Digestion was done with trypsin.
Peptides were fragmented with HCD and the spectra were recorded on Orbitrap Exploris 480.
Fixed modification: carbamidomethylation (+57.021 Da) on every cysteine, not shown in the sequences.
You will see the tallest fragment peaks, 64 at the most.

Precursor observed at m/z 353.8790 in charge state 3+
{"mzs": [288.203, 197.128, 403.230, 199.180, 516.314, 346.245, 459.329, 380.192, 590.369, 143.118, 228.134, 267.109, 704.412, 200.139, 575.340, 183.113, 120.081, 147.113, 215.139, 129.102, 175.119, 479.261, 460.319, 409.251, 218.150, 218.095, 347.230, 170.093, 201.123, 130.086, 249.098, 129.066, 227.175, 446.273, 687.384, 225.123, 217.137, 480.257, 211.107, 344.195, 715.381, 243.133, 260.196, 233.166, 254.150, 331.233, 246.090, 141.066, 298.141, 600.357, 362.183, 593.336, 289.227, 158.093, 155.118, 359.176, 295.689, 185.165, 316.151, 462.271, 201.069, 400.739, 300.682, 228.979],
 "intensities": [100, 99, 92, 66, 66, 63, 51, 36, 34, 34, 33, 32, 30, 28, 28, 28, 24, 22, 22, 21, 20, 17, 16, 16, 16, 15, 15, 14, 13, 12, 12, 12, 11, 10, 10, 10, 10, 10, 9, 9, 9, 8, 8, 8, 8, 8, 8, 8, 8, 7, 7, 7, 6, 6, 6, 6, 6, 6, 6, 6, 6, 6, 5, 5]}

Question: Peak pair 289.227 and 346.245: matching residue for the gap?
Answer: Observed 57.018, residue mass 57.021, matched to glycine (G).

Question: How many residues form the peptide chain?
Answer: Number of residues: 9.

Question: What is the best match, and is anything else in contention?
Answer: ELLNMIGK(+14.02)K (good)

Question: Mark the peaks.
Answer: 129.102 is y1-H2O, 130.086 is y1-NH3, 147.113 is y1, 215.139 is a2, 225.123 is b2-H2O, 243.133 is b2, 289.227 is y2, 295.689 is y5++, 344.195 is y6-NH3++, 346.245 is y3, 359.176 is int LNM, 400.739 is y7-NH3++, 409.251 is y7++, 459.329 is y4, 590.369 is y5, 687.384 is y6-NH3, 704.412 is y6

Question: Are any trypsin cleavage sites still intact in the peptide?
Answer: The peptide contains none.

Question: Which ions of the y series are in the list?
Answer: y1, y2, y3, y4, y5, y6 and y7.